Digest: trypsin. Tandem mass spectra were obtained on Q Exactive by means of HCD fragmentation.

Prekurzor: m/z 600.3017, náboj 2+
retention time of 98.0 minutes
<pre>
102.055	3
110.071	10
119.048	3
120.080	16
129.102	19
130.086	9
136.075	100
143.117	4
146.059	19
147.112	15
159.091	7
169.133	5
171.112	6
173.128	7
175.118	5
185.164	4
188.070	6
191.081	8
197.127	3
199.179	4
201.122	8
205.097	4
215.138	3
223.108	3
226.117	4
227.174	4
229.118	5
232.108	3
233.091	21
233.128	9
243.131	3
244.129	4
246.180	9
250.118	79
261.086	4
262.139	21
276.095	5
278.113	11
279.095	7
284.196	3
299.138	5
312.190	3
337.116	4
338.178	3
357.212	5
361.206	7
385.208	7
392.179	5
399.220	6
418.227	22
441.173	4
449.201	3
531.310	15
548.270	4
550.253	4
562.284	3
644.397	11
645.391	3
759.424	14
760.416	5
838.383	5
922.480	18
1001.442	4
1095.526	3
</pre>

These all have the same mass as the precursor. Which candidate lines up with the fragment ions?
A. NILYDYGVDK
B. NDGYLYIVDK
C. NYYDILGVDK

Answer C: NYYDILGVDK. Totals of matched b and y ions: 4 for A, 3 for B and 10 for C.

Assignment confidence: confident
Labelled peaks:
y1-H2O: 129.102
y1-NH3: 130.086
Imm-Y: 136.075
int(LG-CO): 143.117
y1: 147.112
int(LG): 171.112
int(IL-CO): 199.179
int(DI-CO): 201.122
int(IL): 227.174
int(DI): 229.118
y2-H2O: 244.129
a2: 250.118
b2-NH3: 261.086
y2: 262.139
b2: 278.113
int(YD): 279.095
int(ILG): 284.196
y3: 361.206
int(LGVD): 385.208
int(YDI): 392.179
int(DILG): 399.220
y4: 418.227
b3: 441.173
y5: 531.310
y6: 644.397
y7: 759.424
y8: 922.480